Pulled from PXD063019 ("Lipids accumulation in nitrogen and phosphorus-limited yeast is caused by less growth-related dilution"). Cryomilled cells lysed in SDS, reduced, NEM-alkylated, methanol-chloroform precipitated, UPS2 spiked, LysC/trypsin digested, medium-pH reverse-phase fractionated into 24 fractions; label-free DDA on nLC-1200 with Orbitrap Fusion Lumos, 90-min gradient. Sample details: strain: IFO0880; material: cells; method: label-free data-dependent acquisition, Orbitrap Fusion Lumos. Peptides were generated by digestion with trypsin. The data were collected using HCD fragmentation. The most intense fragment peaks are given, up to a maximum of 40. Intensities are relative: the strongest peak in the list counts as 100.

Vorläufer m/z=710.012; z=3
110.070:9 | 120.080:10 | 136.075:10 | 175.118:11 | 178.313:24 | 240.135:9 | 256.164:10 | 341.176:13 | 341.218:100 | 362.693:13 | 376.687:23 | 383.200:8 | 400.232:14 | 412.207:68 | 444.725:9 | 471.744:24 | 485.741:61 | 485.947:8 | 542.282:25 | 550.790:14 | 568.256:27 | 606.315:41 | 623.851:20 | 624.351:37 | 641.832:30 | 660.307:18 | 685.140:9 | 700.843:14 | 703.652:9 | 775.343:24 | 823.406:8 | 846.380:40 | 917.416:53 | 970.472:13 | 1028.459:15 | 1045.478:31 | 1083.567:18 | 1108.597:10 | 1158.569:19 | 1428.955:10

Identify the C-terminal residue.
Arginine, written R.

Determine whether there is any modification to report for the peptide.
None.

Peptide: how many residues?
Residues: 18.

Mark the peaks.
y1+ 175.118 | y3+ 400.232 | y5+ 660.307 | y6+ 775.343 | y7+ 846.380 | y8+ 917.416 | y9+ 1045.478 | y10+ 1158.569 | b6++ 376.687 | b7+ 823.406 | b7++ 412.207 | b8+ 970.472 | b8++ 485.741 | b9+ 1083.567 | b9++ 542.282 | b10++ 606.315 | b11++ 641.832 | y3-NH3+ 383.200 | y9-NH3+ 1028.459 | Imm-H 110.070 | Imm-F 120.080

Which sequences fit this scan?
{"RISEHEAFLQAADEMPQR": "confident"}

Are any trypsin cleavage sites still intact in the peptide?
1 missed: after R1.

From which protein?
BY PROTMAP: gi|342319103|gb|EGU11054.1| Proteophosphoglycan ppg4 [Rhodotorula glutinis ATCC 204091] (FGENESH: predicted gene_3.122, A0A0K3CBA8, Rhodotorula toruloides), residues 194 to 211 (other genes whose proteins hold it: 1).

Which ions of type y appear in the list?
y1, y3, y5, y6, y7, y8, y9 and y10.